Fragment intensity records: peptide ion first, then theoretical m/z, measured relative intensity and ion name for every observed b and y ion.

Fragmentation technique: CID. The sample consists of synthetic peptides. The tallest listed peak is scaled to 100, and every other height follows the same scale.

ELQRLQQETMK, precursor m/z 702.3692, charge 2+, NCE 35
mz=243.134 int=2 [b2]
mz=278.153 int=24 [y2]
mz=371.193 int=2 [b3]
mz=379.201 int=41 [y3]
mz=439.226 int=1 [y7^2]
mz=448.751 int=4 [b7^2]
mz=508.244 int=20 [y4]
mz=513.272 int=6 [b8^2]
mz=517.277 int=5 [y8^2]
mz=527.294 int=26 [b4]
mz=563.796 int=25 [b9^2]
mz=581.306 int=16 [y9^2]
mz=629.316 int=13 [b10^2]
mz=636.302 int=29 [y5]
mz=637.848 int=56 [y10^2]
mz=640.378 int=29 [b5]
mz=764.361 int=19 [y6]
mz=768.436 int=64 [b6]
mz=877.445 int=28 [y7]
mz=896.495 int=53 [b7]
mz=1025.537 int=100 [b8]
mz=1033.546 int=11 [y8]
mz=1126.585 int=79 [b9]
mz=1161.604 int=5 [y9]
mz=1257.626 int=92 [b10]
mz=1274.688 int=2 [y10]

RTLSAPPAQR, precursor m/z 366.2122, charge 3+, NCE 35
mz=152.092 int=1 [y2^2]
mz=175.119 int=1 [y1]
mz=186.124 int=1 [b3^2]
mz=229.640 int=1 [b4^2]
mz=236.137 int=1 [y4^2]
mz=258.156 int=1 [b2]
mz=265.158 int=1 [b5^2]
mz=284.664 int=100 [y5^2]
mz=303.178 int=1 [y2]
mz=313.685 int=17 [b6^2]
mz=320.182 int=2 [y6^2]
mz=362.211 int=1 [b7^2]
mz=363.698 int=1 [y7^2]
mz=371.240 int=1 [b3]
mz=374.215 int=2 [y3]
mz=397.730 int=1 [b8^2]
mz=420.240 int=1 [y8^2]
mz=458.272 int=2 [b4]
mz=461.759 int=1 [b9^2]
mz=470.764 int=1 [y9^2]
mz=471.267 int=32 [y4]
mz=529.309 int=56 [b5]
mz=568.320 int=7 [y5]
mz=626.362 int=1 [b6]
mz=639.357 int=1 [y6]
mz=723.415 int=1 [b7]
mz=794.452 int=1 [b8]
mz=839.473 int=1 [y8]

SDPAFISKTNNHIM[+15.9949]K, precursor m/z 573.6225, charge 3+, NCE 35
mz=203.066 int=5 [b2]
mz=204.120 int=1 [y3^2]
mz=294.148 int=2 [y2]
mz=300.119 int=1 [b3]
mz=329.671 int=1 [y5^2]
mz=371.156 int=3 [b4]
mz=407.232 int=2 [y3]
mz=437.216 int=2 [y7^2]
mz=474.245 int=3 [b9^2]
mz=501.263 int=7 [y8^2]
mz=518.225 int=6 [b5]
mz=531.267 int=2 [b10^2]
mz=544.291 int=15 [y4]
mz=544.779 int=15 [y9^2]
mz=588.288 int=1 [b11^2]
mz=601.322 int=23 [y10^2]
mz=631.309 int=3 [b6]
mz=658.334 int=2 [y5]
mz=674.856 int=21 [y11^2]
mz=710.374 int=17 [y12^2]
mz=713.360 int=1 [b13^2]
mz=718.341 int=2 [b7]
mz=758.901 int=100 [y13^2]
mz=772.377 int=2 [y6]
mz=786.877 int=4 [b14^2]
mz=816.414 int=1 [y14^2]
mz=846.436 int=1 [b8]
mz=873.425 int=1 [y7]
mz=947.483 int=1 [b9]
mz=1001.520 int=1 [y8]
mz=1201.636 int=1 [y10]
mz=1348.704 int=1 [y11]

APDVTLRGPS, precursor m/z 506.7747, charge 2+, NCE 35
mz=169.097 int=4 [b2]
mz=203.103 int=3 [y2]
mz=260.124 int=5 [y3]
mz=265.158 int=1 [y5^2]
mz=284.124 int=19 [b3]
mz=315.682 int=2 [y6^2]
mz=365.216 int=1 [y7^2]
mz=377.216 int=1 [b7^2]
mz=383.193 int=19 [b4]
mz=405.727 int=1 [b8^2]
mz=416.225 int=16 [y4]
mz=422.730 int=1 [y8^2]
mz=454.253 int=9 [b9^2]
mz=471.256 int=100 [y9^2]
mz=484.240 int=8 [b5]
mz=529.309 int=24 [y5]
mz=597.324 int=4 [b6]
mz=630.357 int=79 [y6]
mz=729.425 int=18 [y7]
mz=753.425 int=16 [b7]
mz=810.447 int=5 [b8]
mz=844.452 int=29 [y8]
mz=907.500 int=1 [b9]
mz=941.505 int=1 [y9]

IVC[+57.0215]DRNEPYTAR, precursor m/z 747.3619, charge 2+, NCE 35
mz=213.160 int=1 [b2]
mz=246.156 int=2 [y2]
mz=347.204 int=3 [y3]
mz=373.190 int=2 [b3]
mz=444.206 int=1 [b7^2]
mz=488.217 int=1 [b4]
mz=492.732 int=1 [b8^2]
mz=503.757 int=89 [y8^2]
mz=510.267 int=2 [y4]
mz=561.270 int=5 [y9^2]
mz=574.264 int=1 [b9^2]
mz=607.320 int=100 [y5]
mz=624.788 int=3 [b10^2]
mz=641.286 int=4 [y10^2]
mz=644.318 int=7 [b5]
mz=660.306 int=1 [b11^2]
mz=690.820 int=5 [y11^2]
mz=736.362 int=8 [y6]
mz=758.361 int=5 [b6]
mz=850.405 int=17 [y7]
mz=887.404 int=76 [b7]
mz=984.457 int=1 [b8]
mz=1006.506 int=1 [y8]
mz=1121.533 int=1 [y9]
mz=1147.520 int=6 [b9]
mz=1248.568 int=5 [b10]
mz=1281.564 int=1 [y10]
mz=1319.605 int=11 [b11]

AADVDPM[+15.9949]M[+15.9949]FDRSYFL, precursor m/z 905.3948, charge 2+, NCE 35
mz=258.108 int=2 [b3]
mz=279.170 int=5 [y2]
mz=357.177 int=3 [b4]
mz=442.234 int=1 [y3]
mz=472.204 int=12 [b5]
mz=474.235 int=1 [y7^2]
mz=529.266 int=1 [y4]
mz=547.752 int=1 [y8^2]
mz=569.257 int=1 [b6]
mz=621.270 int=1 [y9^2]
mz=641.266 int=3 [b11^2]
mz=669.797 int=32 [y10^2]
mz=684.782 int=2 [b12^2]
mz=685.367 int=11 [y5]
mz=727.310 int=5 [y11^2]
mz=766.313 int=43 [b13^2]
mz=776.844 int=4 [y12^2]
mz=800.394 int=7 [y6]
mz=834.358 int=5 [y13^2]
mz=839.847 int=100 [b14^2]
mz=863.327 int=3 [b8]
mz=869.876 int=2 [y14^2]
mz=947.462 int=5 [y7]
mz=1010.396 int=4 [b9]
mz=1094.498 int=4 [y8]
mz=1125.423 int=6 [b10]
mz=1241.533 int=1 [y9]
mz=1281.524 int=8 [b11]
mz=1338.586 int=45 [y10]
mz=1368.556 int=6 [b12]
mz=1453.613 int=18 [y11]
mz=1531.619 int=22 [b13]
mz=1552.681 int=1 [y12]
mz=1667.708 int=1 [y13]
mz=1678.688 int=1 [b14]
mz=1738.745 int=1 [y14]

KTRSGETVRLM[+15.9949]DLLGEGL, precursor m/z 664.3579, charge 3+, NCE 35
mz=189.123 int=2 [y2]
mz=230.150 int=1 [b2]
mz=237.145 int=1 [b4^2]
mz=318.166 int=1 [y3]
mz=330.177 int=1 [b6^2]
mz=375.187 int=5 [y4]
mz=386.251 int=1 [b3]
mz=430.235 int=1 [b8^2]
mz=473.283 int=2 [b4]
mz=488.271 int=4 [y5]
mz=508.286 int=2 [b9^2]
mz=530.305 int=1 [b5]
mz=566.805 int=1 [y10^2]
mz=616.339 int=2 [y11^2]
mz=638.346 int=4 [b11^2]
mz=659.347 int=1 [b6]
mz=695.859 int=10 [b12^2]
mz=716.383 int=2 [y7]
mz=731.385 int=1 [y13^2]
mz=752.401 int=22 [b13^2]
mz=759.895 int=9 [y14^2]
mz=803.411 int=2 [y15^2]
mz=808.943 int=95 [b14^2]
mz=837.454 int=37 [b15^2]
mz=859.463 int=2 [b8]
mz=863.418 int=2 [y8]
mz=881.462 int=4 [y16^2]
mz=901.975 int=100 [b16^2]
mz=930.486 int=60 [b17^2]
mz=976.502 int=1 [y9]
mz=1015.564 int=1 [b9]
mz=1128.648 int=1 [b10]
mz=1132.603 int=1 [y10]
mz=1231.672 int=1 [y11]
mz=1332.719 int=1 [y12]

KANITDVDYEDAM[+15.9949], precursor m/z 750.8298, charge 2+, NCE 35
mz=237.090 int=6 [y2]
mz=314.182 int=1 [b3]
mz=322.174 int=1 [b6^2]
mz=352.117 int=13 [y3]
mz=427.266 int=12 [b4]
mz=429.222 int=1 [b8^2]
mz=481.160 int=11 [y4]
mz=528.314 int=11 [b5]
mz=575.275 int=1 [b10^2]
mz=632.788 int=6 [b11^2]
mz=643.341 int=16 [b6]
mz=644.223 int=29 [y5]
mz=668.307 int=15 [b12^2]
mz=742.409 int=100 [b7]
mz=759.250 int=11 [y6]
mz=857.436 int=30 [b8]
mz=858.319 int=28 [y7]
mz=973.346 int=13 [y8]
mz=1020.500 int=30 [b9]
mz=1074.393 int=21 [y9]
mz=1149.542 int=37 [b10]
mz=1187.477 int=3 [y10]
mz=1264.569 int=24 [b11]
mz=1301.520 int=2 [y11]
mz=1335.606 int=64 [b12]

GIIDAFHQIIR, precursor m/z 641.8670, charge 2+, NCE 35
mz=284.197 int=3 [b3]
mz=288.203 int=10 [y2]
mz=333.706 int=8 [y5^2]
mz=399.224 int=6 [b4]
mz=401.287 int=17 [y3]
mz=407.240 int=5 [y6^2]
mz=441.727 int=1 [b8^2]
mz=442.759 int=24 [y7^2]
mz=470.261 int=7 [b5]
mz=498.269 int=1 [b9^2]
mz=500.272 int=45 [y8^2]
mz=529.346 int=46 [y4]
mz=554.811 int=1 [b10^2]
mz=556.814 int=100 [y9^2]
mz=613.356 int=6 [y10^2]
mz=617.329 int=6 [b6]
mz=666.405 int=77 [y5]
mz=754.388 int=20 [b7]
mz=813.473 int=65 [y6]
mz=882.447 int=14 [b8]
mz=884.510 int=36 [y7]
mz=995.531 int=15 [b9]
mz=999.537 int=55 [y8]
mz=1108.615 int=22 [b10]
mz=1112.621 int=15 [y9]

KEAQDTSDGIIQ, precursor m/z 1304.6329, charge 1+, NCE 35
mz=373.245 int=1 [y3]
mz=430.266 int=1 [y4]
mz=457.241 int=1 [b4]
mz=545.293 int=1 [y5]
mz=572.267 int=10 [b5]
mz=632.325 int=1 [y6]
mz=673.315 int=4 [b6]
mz=733.373 int=1 [y7]
mz=760.347 int=4 [b7]
mz=848.400 int=1 [y8]
mz=875.374 int=57 [b8]
mz=932.396 int=3 [b9]
mz=976.458 int=1 [y9]
mz=1045.480 int=61 [b10]
mz=1047.495 int=3 [y10]
mz=1158.564 int=100 [b11]
mz=1176.538 int=2 [y11]

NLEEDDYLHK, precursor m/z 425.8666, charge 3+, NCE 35
mz=147.113 int=1 [y1]
mz=199.132 int=1 [y3^2]
mz=228.134 int=21 [b2]
mz=280.663 int=10 [y4^2]
mz=284.172 int=1 [y2]
mz=338.177 int=8 [y5^2]
mz=357.177 int=2 [b3]
mz=395.690 int=6 [y6^2]
mz=397.256 int=7 [y3]
mz=460.211 int=22 [y7^2]
mz=486.219 int=1 [b4]
mz=524.733 int=100 [y8^2]
mz=560.319 int=2 [y4]
mz=565.243 int=4 [b9^2]
mz=581.275 int=17 [y9^2]
mz=601.246 int=2 [b5]
mz=675.346 int=1 [y5]
mz=716.273 int=1 [b6]
mz=790.373 int=1 [y6]
mz=879.337 int=1 [b7]
mz=919.416 int=1 [y7]
mz=992.421 int=1 [b8]
mz=1129.480 int=1 [b9]

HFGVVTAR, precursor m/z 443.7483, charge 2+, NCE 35
mz=175.119 int=3 [y1]
mz=221.116 int=1 [b4^2]
mz=246.156 int=1 [y2]
mz=273.174 int=1 [y5^2]
mz=285.135 int=58 [b2]
mz=321.174 int=1 [b6^2]
mz=342.156 int=3 [b3]
mz=347.204 int=4 [y3]
mz=375.219 int=1 [y7^2]
mz=446.272 int=1 [y4]
mz=540.293 int=2 [b5]
mz=545.341 int=5 [y5]
mz=602.362 int=100 [y6]
mz=641.341 int=1 [b6]
mz=712.378 int=2 [b7]
mz=749.430 int=44 [y7]